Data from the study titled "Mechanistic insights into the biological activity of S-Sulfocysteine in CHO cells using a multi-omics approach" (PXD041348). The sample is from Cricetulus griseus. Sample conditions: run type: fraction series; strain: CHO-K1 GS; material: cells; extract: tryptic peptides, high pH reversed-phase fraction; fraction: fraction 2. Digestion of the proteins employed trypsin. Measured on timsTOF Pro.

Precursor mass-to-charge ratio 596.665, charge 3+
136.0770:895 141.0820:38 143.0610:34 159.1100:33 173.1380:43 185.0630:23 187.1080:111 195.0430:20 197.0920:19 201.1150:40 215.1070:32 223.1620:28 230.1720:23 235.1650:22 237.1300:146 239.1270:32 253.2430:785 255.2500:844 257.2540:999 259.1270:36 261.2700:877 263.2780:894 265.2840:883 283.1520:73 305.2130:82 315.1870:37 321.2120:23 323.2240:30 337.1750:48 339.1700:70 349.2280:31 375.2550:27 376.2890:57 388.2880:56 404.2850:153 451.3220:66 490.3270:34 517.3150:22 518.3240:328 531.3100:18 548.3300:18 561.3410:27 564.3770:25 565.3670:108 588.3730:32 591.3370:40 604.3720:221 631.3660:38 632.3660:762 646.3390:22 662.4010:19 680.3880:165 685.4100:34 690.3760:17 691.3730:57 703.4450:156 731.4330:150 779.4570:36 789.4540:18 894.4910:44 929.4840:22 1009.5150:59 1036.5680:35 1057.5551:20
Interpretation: (+304.21)-VNNVYDVDNK(+304.21)
Certainty: confident
Could also be: -
Modified residues: a TMTpro tag on the N-terminus and a TMTpro tag on K10
Calculated mass: 1786.9711 Da
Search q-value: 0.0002
Protein: Ribosome quality control complex subunit NEMF (LOC100771080, A0A8C2MHG6)
Neutral mass: 1786.973 Da
Order taken from the database: none
Interpreted peaks: 451.3220 [y1], 565.3670 [y2], 680.3880 [y3], 779.4570 [y4], 1057.5551 [y6], 404.2850 [b1], 518.3240 [b2], 632.3660 [b3], 731.4330 [b4], 894.4910 [b5], 1009.5150 [b6], 548.3300 [y2-NH3], 376.2890 [a1], 490.3270 [a2], 604.3720 [a3], 703.4450 [a4], 136.0770 [immonium Y], 305.2130 [whole tag]